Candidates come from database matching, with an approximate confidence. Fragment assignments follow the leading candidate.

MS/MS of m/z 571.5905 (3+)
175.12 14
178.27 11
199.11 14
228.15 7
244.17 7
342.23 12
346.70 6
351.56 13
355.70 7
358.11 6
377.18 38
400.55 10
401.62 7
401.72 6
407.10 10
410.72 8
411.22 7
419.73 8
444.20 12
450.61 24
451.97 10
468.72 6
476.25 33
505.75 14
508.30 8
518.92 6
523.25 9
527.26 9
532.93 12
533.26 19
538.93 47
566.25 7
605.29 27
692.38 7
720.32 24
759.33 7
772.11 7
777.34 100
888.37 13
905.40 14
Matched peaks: 175.12 -> y1 +R; 377.18 -> y3 +SD; 476.25 -> y4 +V; 605.29 -> y5 +E; 720.32 -> y6 +D; 777.34 -> y7 +G; 905.40 -> y8 +Q; 342.23 -> b3 +GKR; 468.72 -> b8++; 759.33 -> y7-H2O; 888.37 -> y8-NH3; 444.20 -> y8-H2O++; 508.30 -> b5-H3PO4; 355.70 -> b7-H3PO4++; 419.73 -> b8-H3PO4++; 505.75 -> b10-H3PO4++; 538.93 -> precursor-H3PO4+++
Call: GKRPS(+79.97)TTQGDEVSDR - moderate / GKRPST(+79.97)TQGDEVSDR - very low / GKRPSTT(+79.97)QGDEVSDR - very low
Observed mass: 1711.750 Da

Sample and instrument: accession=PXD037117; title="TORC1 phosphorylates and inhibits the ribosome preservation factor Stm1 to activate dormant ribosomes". Organisms in this study: Saccharomyces cerevisiae and Homo sapiens. Instrument used: Orbitrap Fusion Lumos.